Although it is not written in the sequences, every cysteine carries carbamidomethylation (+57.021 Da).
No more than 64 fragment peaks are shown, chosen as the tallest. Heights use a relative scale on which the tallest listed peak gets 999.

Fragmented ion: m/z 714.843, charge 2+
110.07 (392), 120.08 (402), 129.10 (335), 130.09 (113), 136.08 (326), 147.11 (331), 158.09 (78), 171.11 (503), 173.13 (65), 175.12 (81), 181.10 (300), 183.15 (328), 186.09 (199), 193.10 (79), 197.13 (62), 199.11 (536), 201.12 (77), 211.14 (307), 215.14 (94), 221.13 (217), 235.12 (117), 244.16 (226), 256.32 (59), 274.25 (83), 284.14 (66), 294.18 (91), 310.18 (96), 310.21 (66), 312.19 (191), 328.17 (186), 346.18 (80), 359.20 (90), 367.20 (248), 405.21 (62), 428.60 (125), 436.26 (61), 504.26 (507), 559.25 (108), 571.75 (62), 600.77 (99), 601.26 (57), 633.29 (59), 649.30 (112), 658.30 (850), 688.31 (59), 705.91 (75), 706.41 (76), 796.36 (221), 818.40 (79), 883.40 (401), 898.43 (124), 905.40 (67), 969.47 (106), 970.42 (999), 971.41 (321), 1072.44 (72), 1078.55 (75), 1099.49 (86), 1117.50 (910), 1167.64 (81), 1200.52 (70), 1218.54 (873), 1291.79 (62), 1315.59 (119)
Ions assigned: y1 (147.11), y2 (310.18), y3 (367.20), y4 (504.26), y6 (796.36), y7 (883.40), y8 (970.42), y9 (1117.50), y9^2 (559.25), y10 (1218.54), y11 (1315.59), y11^2 (658.30), b2 (211.14), b3 (312.19), y1-H2O (129.10), y1-NH3 (130.09), y9-H2O (1099.49), y10-H2O (1200.52), y10-H2O^2 (600.77), y10-NH3^2 (601.26), y11-H2O^2 (649.30), b3-H2O (294.18), a2 (183.15), internal PT-CO (171.11), internal PT-H2O (181.10), internal PT (199.11), internal PTF-H2O (328.17), internal PTF (346.18), imm H (110.07), imm F (120.08), imm Y (136.08)
Call: IPTFSSYEHGYK (secure)
Modifications: none
Theoretical neutral mass: 1427.6721 Da
Matched intensity: 76%
Protein: Larval serum protein 1 alpha chain (Lsp1alpha, P11995)
Residues: 202-213
Species: Drosophila melanogaster
Precursor neutral mass: 1427.671 Da
Residues whose order the peaks leave open: Y7-E8

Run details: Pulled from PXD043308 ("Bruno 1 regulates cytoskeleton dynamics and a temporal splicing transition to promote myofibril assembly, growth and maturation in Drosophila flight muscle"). The sample was taken from Drosophila melanogaster. Sample conditions: material: flight muscle. For digestion, trypsin was used. Fragmentation: HCD; instrument: Q Exactive HF.